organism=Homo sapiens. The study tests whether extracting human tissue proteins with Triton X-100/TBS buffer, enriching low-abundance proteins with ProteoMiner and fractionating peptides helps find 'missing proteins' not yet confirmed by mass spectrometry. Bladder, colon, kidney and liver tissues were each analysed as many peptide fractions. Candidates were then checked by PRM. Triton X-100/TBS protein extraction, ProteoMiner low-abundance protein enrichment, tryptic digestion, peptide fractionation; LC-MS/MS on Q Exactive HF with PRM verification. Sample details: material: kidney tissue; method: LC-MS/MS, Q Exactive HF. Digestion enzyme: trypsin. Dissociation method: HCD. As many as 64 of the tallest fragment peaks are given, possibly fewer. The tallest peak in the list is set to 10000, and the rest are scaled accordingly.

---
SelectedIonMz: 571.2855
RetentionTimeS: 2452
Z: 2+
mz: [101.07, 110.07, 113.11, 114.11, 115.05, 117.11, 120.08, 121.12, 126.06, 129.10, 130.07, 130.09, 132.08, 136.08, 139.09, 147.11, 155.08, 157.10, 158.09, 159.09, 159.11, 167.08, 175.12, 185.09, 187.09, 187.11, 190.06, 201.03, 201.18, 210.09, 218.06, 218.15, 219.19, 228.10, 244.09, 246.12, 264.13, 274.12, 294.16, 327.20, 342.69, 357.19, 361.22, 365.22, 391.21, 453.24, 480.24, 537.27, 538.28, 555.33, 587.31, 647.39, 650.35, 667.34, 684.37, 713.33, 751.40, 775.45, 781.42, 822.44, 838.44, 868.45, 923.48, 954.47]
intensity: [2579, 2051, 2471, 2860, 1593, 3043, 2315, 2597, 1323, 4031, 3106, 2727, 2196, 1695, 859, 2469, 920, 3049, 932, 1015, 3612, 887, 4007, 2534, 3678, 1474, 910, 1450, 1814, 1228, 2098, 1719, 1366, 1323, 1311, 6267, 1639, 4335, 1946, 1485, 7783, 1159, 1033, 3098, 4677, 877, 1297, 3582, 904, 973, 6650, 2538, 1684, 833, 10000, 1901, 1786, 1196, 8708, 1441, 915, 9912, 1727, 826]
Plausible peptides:
1) SWSPPPEVSR | 99%
Modifications: none; Chemical formula: C51H76N14O16; Calculated mass: 1140.5564 Da; Precursor mass error: +0.1 ppm; Explained intensity: 48%; Bonds covered: 6 of 9; From protein: Acetyl-coenzyme A synthetase, cytoplasmic (ACSS2, Q9NR19); Measured neutral mass: 1140.556 Da; Stretches of unproven order: S1-W2, P6-E7, V8-S9
Fragment matches:
SP-CO internal 157.10
y1-NH3 158.09
imm(W) 159.09
VS-CO internal 159.11
SP-H2O internal 167.08
y1 175.12
SP internal 185.09
VS internal 187.11
a2 246.12
b2 274.12
y5^2 294.16
y6^2 342.69
y3 361.22
y7^2 391.21
y5 587.31
y6-NH3 667.34
y6 684.37
y7 781.42
y8 868.45